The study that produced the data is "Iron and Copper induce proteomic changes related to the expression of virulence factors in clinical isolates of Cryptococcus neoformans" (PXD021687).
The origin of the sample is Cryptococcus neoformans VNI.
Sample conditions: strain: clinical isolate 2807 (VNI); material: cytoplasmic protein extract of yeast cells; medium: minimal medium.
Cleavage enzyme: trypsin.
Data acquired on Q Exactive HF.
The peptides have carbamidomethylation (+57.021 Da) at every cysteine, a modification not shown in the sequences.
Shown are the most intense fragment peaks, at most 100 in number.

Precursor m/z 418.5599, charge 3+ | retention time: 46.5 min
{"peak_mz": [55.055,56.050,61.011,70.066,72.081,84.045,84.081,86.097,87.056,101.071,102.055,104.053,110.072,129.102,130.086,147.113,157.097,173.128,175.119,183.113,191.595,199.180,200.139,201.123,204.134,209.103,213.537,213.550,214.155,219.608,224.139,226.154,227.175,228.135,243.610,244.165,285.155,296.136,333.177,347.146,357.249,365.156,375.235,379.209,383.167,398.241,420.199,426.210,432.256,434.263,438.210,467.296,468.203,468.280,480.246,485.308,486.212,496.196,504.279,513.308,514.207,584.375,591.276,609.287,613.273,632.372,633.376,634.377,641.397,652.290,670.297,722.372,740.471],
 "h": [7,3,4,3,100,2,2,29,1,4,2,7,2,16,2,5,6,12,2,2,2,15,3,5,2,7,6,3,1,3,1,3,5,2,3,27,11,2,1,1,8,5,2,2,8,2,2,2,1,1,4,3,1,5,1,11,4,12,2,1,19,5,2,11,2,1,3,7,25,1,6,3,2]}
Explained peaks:
70.066	imm P
72.081	imm V
84.045	imm Q-NH3
84.081	imm K-NH3
86.097	imm L/I
101.071	imm Q
104.053	imm M
110.072	imm H
129.102	y(1)-H2O
130.086	y(1)-NH3
147.113	y(1)
157.097	int VG
200.139	int VQ-CO
209.103	b(2)
226.154	y(2)-H2O
228.135	int VQ
244.165	y(2)
285.155	int GVQ
296.136	b(3)
357.249	y(3)
365.156	b(4)-H2O
383.167	b(4)
398.241	int GVQL
467.296	y(4)-H2O
468.280	y(4)-NH3
485.308	y(4)
486.212	a(5)
496.196	b(5)-H2O
514.207	b(5)
584.375	y(5)
613.273	b(6)
641.397	y(6)
652.290	b(7)-H2O
670.297	b(7)
740.471	y(7)
Assignment: AHSSMVGVQLPK
Match probability: 99%
Modifications: none | Theoretical neutral mass: 1252.6598 Da | Precursor mass error: -1.5 ppm | Explained intensity: 73% | Backbone bonds with an ion: 10 of 11 | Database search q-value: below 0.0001 | Protein match: Phosphoglycerate kinase (CNAG_03358, J9VQN8) | Organism: Cryptococcus neoformans | Neutral mass: 1252.658 Da | Order not shown by the fragments: A1-H2
Probable co-eluting peptide: IIEFEGK/2 at m/z 418.23, with y(2) 204.134, b(2) 227.175, y(3) 333.177, y(4) 480.246, y(5) 609.287, y(6) 722.372